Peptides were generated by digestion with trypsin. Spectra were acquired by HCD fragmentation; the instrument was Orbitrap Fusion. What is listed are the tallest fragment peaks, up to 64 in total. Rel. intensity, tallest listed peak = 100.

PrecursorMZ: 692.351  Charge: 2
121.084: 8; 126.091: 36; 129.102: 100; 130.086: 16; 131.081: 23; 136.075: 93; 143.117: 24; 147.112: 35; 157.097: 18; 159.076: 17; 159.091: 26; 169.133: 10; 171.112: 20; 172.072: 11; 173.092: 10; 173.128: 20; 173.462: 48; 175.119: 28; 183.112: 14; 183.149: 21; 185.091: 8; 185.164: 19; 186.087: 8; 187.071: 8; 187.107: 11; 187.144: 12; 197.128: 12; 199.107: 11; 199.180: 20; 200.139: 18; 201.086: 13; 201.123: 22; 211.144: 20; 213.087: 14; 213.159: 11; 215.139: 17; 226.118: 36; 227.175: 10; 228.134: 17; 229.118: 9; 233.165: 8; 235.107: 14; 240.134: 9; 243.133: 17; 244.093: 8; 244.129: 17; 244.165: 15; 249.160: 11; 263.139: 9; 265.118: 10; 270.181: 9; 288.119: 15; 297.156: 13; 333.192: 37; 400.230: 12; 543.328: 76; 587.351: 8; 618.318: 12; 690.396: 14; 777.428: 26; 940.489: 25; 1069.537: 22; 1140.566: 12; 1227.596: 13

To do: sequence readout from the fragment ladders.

The precursor appears at m/z 692.351 with charge 2+; its neutral mass is 1382.687 Da.

y fragments, read from the C-terminus, starting with one water and one proton (19.018):
y1 147.112: +128.094 = K
y2 333.192: +186.080 = W
y4 543.328: +210.136 = maybe L/I + P; order not shown
y5 690.396: +147.068 = F
y6 777.428: +87.032 = S
y7 940.489: +163.061 = Y
y8 1069.537: +129.048 = E
y9 1140.566: +71.029 = A
y10 1227.596: +87.030 = S
Remaining mass between the last y ion and MH+: 156.10 = maybe R, or G + V; order not shown

b ladder (N-terminus first), start = proton (1.007):
b(n) 157.097: +156.090 = maybe R, or G + V; order not shown
b(n) 244.129: +87.032 = S

Together the steps give [156.090 Da]SAEYSF[210.136 Da]WK, with each open stretch written as its mass.

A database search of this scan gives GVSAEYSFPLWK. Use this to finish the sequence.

GV weighs 156.090, for the gap of 156.090.
PL weighs 210.137, for the gap of 210.136.
Total: 1382.687 Da calculated, 1382.687 Da from the precursor.

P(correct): 0.99
Assigned peaks: 129.102 = a2 | 136.075 = imm Y | 543.328 = y4 | 333.192 = y2 | 226.118 = b3-H2O | 147.112 = y1 | 777.428 = y6 | 159.091 = imm W | 940.489 = y7 | 131.081 = internal SA-CO | 1069.537 = y8 | 183.149 = internal PL-CO | 211.144 = internal PL | 157.097 = b2 | 159.076 = internal SA | 244.129 = b3 | 130.086 = y1-NH3 | 288.119 = internal SAE | 235.107 = internal SF | 690.396 = y5 | 201.086 = internal AE | 1227.596 = y10 | 297.156 = b4-H2O | 1140.566 = y9 | 187.107 = internal VS | 173.092 = internal AE-CO